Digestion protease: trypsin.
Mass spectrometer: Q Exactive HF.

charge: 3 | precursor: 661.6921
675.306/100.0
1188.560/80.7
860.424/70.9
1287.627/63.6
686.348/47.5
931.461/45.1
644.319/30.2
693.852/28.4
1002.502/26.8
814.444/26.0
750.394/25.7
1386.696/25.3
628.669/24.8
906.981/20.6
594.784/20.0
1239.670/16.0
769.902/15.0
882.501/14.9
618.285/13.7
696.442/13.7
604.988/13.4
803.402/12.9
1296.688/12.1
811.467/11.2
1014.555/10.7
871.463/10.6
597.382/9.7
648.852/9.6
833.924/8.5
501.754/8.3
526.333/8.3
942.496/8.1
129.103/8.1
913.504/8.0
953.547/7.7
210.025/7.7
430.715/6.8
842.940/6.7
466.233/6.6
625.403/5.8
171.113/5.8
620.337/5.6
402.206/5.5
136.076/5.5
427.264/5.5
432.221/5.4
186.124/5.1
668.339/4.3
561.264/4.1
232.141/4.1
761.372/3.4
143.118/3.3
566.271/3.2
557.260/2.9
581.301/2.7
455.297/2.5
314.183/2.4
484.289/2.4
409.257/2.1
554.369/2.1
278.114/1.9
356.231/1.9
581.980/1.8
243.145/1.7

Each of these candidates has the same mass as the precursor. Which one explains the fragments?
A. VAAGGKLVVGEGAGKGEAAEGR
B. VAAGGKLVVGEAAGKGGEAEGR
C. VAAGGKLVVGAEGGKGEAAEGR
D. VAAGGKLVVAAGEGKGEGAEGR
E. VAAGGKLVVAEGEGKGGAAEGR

The answer is B. Count the b and y ions that match: 21 for A, 28 for B, 21 for C, 24 for D and 20 for E.

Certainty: 99%
Fragment ions:
m/z 232.141: y2
m/z 432.221: y4
m/z 561.264: y5
m/z 618.285: y6
m/z 675.306: y7
m/z 803.402: y8
m/z 402.206: y8^2
m/z 860.424: y9
m/z 430.715: y9^2
m/z 931.461: y10
m/z 466.233: y10^2
m/z 1002.502: y11
m/z 501.754: y11^2
m/z 566.271: y12^2
m/z 1188.560: y13
m/z 594.784: y13^2
m/z 1287.627: y14
m/z 644.319: y14^2
m/z 1386.696: y15
m/z 693.852: y15^2
m/z 750.394: y16^2
m/z 814.444: y17^2
m/z 871.463: y19^2
m/z 906.981: y20^2
m/z 604.988: y20^3
m/z 942.496: y21^2
m/z 628.669: y21^3
m/z 171.113: b2
m/z 484.289: b6
m/z 696.442: b8
m/z 143.118: a2
m/z 186.124: int GK
m/z 243.145: int GGK
m/z 314.183: int AGGK
m/z 356.231: int GGKL
Apparently also in the isolation window: VGYGAGNAGPQTVKPGEGGAAK, charge 3, m/z 662.67; its peaks: y8 686.348, y11 1014.555, y13 1239.670, y14 1296.688